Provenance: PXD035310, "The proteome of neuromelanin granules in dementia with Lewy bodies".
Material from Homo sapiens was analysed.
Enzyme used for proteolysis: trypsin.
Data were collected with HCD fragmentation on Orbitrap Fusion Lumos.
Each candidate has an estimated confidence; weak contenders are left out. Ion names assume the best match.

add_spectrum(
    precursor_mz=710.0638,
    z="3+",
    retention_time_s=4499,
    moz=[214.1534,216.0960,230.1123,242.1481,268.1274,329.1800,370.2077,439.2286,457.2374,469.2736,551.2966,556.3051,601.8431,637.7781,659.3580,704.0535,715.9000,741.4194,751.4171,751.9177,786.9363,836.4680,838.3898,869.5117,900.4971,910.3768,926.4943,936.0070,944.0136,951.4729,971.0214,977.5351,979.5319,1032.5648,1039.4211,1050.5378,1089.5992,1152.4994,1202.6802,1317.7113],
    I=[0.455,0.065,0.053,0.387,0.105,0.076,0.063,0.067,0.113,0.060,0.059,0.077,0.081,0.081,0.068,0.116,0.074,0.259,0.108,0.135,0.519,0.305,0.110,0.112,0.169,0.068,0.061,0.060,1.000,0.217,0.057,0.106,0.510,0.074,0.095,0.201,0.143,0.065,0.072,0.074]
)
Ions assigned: {"y7": 741.42, "y8": 869.51, "y10": 1089.60, "y11": 1202.68, "y11++": 601.84, "y12": 1317.71, "y12++": 659.36, "y13++": 715.90, "y14++": 751.42, "y15++": 786.94, "y16++": 836.47, "y17++": 900.50, "y18++": 944.01, "y19++": 979.53, "b2": 242.15, "b3": 329.18, "b4": 457.24, "b5": 556.31, "b9": 926.49, "b19++": 977.54, "y19-NH3++": 971.02, "b4-H2O": 439.23, "a2": 214.15, "precursor-H2O+++": 704.05, "internal SQ": 216.10, "internal QVAA": 370.21, "y14++ isotope": 751.92}
Candidate: (+57.02)-IASQVAALDLGYKPGVEAIR
Conf.: 80%